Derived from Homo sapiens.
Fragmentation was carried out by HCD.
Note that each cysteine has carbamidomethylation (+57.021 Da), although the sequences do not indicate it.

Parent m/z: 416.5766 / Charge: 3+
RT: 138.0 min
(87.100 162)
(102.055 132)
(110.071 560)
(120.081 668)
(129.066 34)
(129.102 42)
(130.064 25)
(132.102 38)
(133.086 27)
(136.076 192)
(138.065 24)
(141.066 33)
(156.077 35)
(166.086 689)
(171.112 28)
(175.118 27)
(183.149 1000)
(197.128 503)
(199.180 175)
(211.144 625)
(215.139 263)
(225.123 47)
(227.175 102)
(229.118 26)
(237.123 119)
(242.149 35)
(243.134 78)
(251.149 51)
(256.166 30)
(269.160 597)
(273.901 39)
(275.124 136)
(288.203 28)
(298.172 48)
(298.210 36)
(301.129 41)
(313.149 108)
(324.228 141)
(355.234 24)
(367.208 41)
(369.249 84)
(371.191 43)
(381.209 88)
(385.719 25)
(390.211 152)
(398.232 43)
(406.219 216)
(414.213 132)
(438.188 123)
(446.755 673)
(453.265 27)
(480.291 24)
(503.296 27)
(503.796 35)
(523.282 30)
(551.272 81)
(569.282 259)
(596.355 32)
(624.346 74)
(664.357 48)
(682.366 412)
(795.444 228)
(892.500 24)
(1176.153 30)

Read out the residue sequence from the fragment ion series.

Since the precursor at m/z 416.5766 has charge 3+, its neutral mass is 1246.708 Da.

We read the y series from the C-terminus, starting from water plus a proton (19.018):
y1 132.102: +113.084 = L/I
y2 269.160: +137.058 = H
y3 406.219: +137.059 = H
y4 569.282: +163.063 = Y
y5 682.366: +113.084 = L/I
y6 795.444: +113.078 = L/I
y7 892.500: +97.056 = P
Between the last y ion and the whole peptide (MH+): 355.22 = a gap, not read here

From the N-terminus, the b series, with one proton (1.007) as its origin:
b2 243.134: +242.127 = tentatively E + L/I, or K + N, order unknown
b4 453.265: +210.131 = tentatively L/I + P, order unknown

Across the two ladders, b 243.134 to the complement of y 892.500: 113.09 = L/I

Result: (242.127 Da)LPLLYHHL, incomplete where a mass is shown. L stands for leucine or isoleucine, which have the same mass.

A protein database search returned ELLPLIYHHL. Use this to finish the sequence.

- EL: calculated 242.127, observed 242.127
Whole peptide: calculated 1246.707 Da, measured 1246.708.

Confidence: firm
Peaks accounted for:
ion	m/z
y1	132.10
y2	269.16
y3	406.22
y4	569.28
y5	682.37
y6	795.44
y6++	398.23
y7	892.50
y7++	446.76
y7+++	298.17
y8++	503.30
b2	243.13
b4	453.27
y2-H2O	251.15
y4-H2O	551.27
b2-H2O	225.12
a1	102.06
a2	215.14
internal LLP	324.23
internal IYH	414.21
internal YHH	438.19
internal PLIYH	624.35
imm. H	110.07
imm. Y	136.08